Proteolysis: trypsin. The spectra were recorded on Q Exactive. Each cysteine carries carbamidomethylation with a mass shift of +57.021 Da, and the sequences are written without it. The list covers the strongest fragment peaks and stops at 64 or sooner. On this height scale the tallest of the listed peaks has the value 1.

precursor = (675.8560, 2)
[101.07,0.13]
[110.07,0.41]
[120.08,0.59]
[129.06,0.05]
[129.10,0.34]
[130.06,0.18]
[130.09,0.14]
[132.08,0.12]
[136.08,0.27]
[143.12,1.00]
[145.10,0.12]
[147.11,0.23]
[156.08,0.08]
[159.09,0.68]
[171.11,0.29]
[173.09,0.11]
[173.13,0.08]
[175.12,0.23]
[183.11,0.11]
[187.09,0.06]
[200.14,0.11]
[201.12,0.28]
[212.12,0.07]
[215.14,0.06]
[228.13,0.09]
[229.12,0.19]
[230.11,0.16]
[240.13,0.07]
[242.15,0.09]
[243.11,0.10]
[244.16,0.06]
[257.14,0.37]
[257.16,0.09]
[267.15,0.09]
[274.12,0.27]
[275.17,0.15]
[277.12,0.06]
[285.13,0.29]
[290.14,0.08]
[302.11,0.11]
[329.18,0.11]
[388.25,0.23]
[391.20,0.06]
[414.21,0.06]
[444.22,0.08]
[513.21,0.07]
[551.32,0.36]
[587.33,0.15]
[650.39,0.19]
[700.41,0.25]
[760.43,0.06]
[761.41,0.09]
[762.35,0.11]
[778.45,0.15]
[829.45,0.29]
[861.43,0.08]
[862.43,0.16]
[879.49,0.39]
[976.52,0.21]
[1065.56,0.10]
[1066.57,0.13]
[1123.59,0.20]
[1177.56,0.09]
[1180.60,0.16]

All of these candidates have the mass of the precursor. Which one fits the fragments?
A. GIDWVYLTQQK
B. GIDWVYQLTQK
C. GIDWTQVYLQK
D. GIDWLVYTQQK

GIDWTQVYLQK, candidate C. Match counts for b and y ions: 6 for A, 6 for B, 9 for C and 6 for D.

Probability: 0.99
Annotation: y1 at 147.11, y2 at 275.17, y3 at 388.25, y4 at 551.32, y5 at 650.39, y6 at 778.45, y7 at 879.49, y9 at 1180.60, b2 at 171.11, y1-H2O at 129.10, y1-NH3 at 130.09, y2-H2O at 257.16, y6-NH3 at 761.41, a2 at 143.12, internal TQV at 329.18, internal QVY at 391.20, Q immonium at 101.07, Y immonium at 136.08, W immonium at 159.09